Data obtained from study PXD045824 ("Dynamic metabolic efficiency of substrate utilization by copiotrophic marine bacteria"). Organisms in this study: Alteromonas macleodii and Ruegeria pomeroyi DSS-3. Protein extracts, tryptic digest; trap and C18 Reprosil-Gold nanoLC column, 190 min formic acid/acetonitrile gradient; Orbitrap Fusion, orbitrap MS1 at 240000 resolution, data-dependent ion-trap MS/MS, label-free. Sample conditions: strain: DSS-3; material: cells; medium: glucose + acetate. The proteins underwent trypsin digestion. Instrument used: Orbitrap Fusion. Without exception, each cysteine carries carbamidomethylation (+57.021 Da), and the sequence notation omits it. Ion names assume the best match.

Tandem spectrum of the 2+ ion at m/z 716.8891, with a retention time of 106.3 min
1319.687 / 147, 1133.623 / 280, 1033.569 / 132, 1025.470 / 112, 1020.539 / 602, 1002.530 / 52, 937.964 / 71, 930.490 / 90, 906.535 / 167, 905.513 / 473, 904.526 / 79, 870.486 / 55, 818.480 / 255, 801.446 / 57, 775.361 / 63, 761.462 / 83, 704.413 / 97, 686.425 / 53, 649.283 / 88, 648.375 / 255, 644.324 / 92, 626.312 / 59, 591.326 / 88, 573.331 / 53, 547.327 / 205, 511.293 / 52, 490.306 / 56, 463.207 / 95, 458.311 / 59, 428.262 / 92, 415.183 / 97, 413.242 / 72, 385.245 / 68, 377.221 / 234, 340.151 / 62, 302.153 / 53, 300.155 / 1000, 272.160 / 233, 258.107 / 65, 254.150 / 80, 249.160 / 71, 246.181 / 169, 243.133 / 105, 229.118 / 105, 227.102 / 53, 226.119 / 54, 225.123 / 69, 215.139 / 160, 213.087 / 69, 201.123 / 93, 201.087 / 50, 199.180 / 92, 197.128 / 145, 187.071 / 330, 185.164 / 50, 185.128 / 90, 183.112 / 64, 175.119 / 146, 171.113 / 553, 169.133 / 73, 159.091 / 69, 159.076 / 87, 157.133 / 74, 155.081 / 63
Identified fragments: 246.181 is y2, 377.221 is y3, 490.306 is y4, 547.327 is y5, 648.375 is y6, 761.462 is y7, 818.480 is y8, 905.513 is y9, 1020.539 is y10, 1133.623 is y11, 1319.687 is y13, 171.113 is b2, 300.155 is b3, 413.242 is b4, 801.446 is y8-NH3, 1002.530 is y10-H2O, 272.160 is a3, 385.245 is a4, 159.076 is internal-TG, 187.071 is internal-GE, 197.128 is internal-LT-H2O, 201.123 is internal-LD-CO, 215.139 is internal-LT, 225.123 is internal-EL-H2O, 229.118 is internal-LD, 243.133 is internal-EL, 302.153 is internal-GLM, 415.183 is internal-GELD
Proposed sequence: LGELDSGLTGLMVK (high, 99%)
Modified residues: none
Chemical formula: C62H109N15O21S
Intensity explained: 68%
Bond coverage: 12 of 13
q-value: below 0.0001
Species: Ruegeria pomeroyi
Order taken from the database: V13-K14